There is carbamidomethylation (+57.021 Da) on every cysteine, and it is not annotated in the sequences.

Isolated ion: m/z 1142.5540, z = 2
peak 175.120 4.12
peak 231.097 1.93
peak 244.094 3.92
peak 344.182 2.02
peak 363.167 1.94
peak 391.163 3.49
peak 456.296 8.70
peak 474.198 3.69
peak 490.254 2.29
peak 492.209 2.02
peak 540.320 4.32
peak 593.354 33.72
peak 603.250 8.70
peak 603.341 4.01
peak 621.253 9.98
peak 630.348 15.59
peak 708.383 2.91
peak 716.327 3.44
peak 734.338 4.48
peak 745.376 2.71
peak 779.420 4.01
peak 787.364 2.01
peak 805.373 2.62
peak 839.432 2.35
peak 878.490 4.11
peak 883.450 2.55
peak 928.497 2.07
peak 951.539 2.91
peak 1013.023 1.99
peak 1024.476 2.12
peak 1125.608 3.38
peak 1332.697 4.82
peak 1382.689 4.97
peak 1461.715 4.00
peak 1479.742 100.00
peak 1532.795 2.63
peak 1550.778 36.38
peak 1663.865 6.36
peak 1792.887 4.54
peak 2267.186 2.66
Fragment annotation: y1 +R at 175.12, y4 +PAL at 456.30, y5 +H at 593.35, y6 +D at 708.38, y7 +A at 779.42, y8 +V at 878.49, y13 at 1382.69, y14 +P at 1479.74, y15 +A at 1550.78, y16 +I at 1663.87, b3 +DAG at 244.09, b4 +F at 391.16, b5 +T at 492.21, b6 +E at 621.25, b7 +I at 734.34, b8 +A at 805.37, b5-H2O at 474.20, b7-H2O at 716.33, b8-H2O at 787.36, a4 at 363.17, internal TE at 231.10, internal TEI at 344.18
First choice: DAGFTEIAPGSCTVVADHPALR 0.99
Modifications: only the fixed ones | Formula: C98H154N28O33S | Cleavages seen: 13 of 21 | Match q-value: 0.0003 | Order not fixed by the main ion series: D1-G3, G10-V14, P19-L21

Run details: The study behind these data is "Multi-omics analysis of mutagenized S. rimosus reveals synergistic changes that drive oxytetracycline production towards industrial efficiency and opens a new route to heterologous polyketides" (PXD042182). Taxonomy: Streptomyces rimosus subsp. rimosus. The sample: material: cells. Peptides were generated by digestion with trypsin. Measured on Q Exactive HF. Charge deconvolution was applied to those fragments whose charge was readable.